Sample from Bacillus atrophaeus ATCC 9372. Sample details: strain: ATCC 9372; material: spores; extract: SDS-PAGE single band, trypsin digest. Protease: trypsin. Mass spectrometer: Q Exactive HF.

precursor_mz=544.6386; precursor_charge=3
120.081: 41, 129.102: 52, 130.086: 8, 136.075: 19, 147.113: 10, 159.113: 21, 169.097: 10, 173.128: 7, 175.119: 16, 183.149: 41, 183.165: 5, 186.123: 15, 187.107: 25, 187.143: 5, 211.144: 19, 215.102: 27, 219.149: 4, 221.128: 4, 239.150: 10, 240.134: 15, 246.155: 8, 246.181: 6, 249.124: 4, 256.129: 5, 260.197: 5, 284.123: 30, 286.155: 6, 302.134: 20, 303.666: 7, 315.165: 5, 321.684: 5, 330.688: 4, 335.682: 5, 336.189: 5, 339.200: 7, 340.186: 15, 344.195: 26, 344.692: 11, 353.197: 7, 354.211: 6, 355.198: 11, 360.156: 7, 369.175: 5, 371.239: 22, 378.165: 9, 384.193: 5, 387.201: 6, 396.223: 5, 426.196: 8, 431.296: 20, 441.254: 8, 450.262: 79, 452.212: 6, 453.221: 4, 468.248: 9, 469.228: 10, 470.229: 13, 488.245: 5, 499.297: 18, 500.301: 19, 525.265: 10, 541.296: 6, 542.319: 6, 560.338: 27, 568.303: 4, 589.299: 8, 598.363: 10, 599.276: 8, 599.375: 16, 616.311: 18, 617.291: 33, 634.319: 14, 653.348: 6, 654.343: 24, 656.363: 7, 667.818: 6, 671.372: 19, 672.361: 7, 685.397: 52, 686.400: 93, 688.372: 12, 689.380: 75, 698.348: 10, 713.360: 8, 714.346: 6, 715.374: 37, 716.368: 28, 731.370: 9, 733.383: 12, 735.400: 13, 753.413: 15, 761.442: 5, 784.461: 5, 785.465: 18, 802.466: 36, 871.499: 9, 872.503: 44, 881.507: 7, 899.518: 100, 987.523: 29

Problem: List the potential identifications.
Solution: QKETFVPLEEGKVK (99%)

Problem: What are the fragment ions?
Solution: 120.081 b2-H2O^2, 129.102 y1-H2O, 130.086 y1-NH3, 147.113 y1, 239.150 b2-H2O, 240.134 b2-NH3, 246.181 y2, 315.165 internal EGK, 336.189 y6-H2O^2, 340.186 internal PLE, 344.195 internal FVP, 360.156 internal ETF-H2O, 369.175 b3-NH3, 378.165 internal ETF, 431.296 y4, 441.254 y8-H2O^2, 450.262 y8^2, 469.228 internal PLEE, 470.229 b4-NH3, 560.338 y5, 616.311 b5-H2O, 617.291 b5-NH3, 634.319 b5, 654.343 internal PLEEGK, 671.372 y6-H2O, 672.361 y6-NH3, 688.372 y12^2, 689.380 y6, 715.374 b6-H2O, 716.368 b6-NH3, 733.383 b6, 784.461 y7-H2O, 802.466 y7, 881.507 y8-H2O, 899.518 y8
Probably mixed in: VDSVSVQPVR (2+), giving 175.119 y1, 215.102 b2, 302.134 b3, 371.239 y3, 499.297 y4, 598.363 y5, 685.397 y6, 871.499 y8